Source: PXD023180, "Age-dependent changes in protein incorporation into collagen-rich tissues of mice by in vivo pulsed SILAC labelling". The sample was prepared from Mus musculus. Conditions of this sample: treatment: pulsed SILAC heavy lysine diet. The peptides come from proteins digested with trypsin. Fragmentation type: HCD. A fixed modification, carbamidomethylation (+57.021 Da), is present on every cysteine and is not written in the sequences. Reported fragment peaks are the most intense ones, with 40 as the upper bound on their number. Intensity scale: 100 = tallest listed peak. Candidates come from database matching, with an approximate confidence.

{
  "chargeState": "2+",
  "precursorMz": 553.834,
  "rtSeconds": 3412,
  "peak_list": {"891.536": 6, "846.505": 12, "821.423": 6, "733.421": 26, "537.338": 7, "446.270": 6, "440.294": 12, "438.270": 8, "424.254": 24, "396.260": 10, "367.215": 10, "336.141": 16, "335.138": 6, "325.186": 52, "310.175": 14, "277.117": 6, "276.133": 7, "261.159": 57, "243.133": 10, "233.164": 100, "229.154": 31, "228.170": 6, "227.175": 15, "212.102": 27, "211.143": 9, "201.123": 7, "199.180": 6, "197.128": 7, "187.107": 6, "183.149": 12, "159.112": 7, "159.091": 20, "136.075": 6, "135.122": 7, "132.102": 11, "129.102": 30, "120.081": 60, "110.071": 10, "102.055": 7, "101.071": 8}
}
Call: FIIPNIVKY
Posterior probability: 0.45
Fragment ions:
120.081  immonium F
136.075  immonium Y
183.149  int IP-CO
199.180  int II-CO
211.143  int IP
212.102  int PN
227.175  int II
228.170  int VK
233.164  a2
261.159  b2
310.175  y2
325.186  int IPN
367.215  y6²⁺
424.254  int PNIV
438.270  int IIPN
733.421  y6
846.505  y7